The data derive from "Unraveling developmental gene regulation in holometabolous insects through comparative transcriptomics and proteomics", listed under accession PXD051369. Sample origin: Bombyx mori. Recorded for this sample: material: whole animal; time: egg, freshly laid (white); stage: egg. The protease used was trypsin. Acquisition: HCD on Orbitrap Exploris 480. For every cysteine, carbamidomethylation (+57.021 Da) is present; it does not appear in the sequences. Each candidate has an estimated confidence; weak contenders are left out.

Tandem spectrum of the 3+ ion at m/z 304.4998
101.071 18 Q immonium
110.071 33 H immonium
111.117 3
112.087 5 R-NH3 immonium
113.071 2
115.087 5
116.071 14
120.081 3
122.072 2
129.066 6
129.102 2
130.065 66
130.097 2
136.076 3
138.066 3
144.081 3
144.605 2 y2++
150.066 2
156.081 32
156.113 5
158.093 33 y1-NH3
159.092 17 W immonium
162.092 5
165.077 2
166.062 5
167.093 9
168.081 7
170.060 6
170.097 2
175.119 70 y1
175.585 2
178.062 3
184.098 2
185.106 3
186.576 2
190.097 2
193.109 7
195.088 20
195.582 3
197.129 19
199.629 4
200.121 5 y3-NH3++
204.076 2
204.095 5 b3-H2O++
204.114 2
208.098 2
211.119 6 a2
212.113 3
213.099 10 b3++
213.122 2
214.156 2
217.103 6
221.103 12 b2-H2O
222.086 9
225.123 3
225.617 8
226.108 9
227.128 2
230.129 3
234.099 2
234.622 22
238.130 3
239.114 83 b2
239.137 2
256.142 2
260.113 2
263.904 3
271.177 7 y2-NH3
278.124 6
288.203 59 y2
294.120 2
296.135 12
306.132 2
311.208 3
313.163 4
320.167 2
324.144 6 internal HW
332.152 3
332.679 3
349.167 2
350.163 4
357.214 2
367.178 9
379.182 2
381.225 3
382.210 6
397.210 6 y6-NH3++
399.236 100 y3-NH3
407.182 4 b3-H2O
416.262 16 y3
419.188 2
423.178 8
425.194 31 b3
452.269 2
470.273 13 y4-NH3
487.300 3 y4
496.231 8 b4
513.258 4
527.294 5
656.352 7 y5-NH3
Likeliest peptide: THWAQIR (99%)
Monoisotopic mass: 910.4773 Da | Matched intensity: 57% | Bonds covered: 5 of 6 | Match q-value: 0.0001 | Protein: carnitine O-palmitoyltransferase (101737109, A0A8R2AIX3) | Residues: 388-394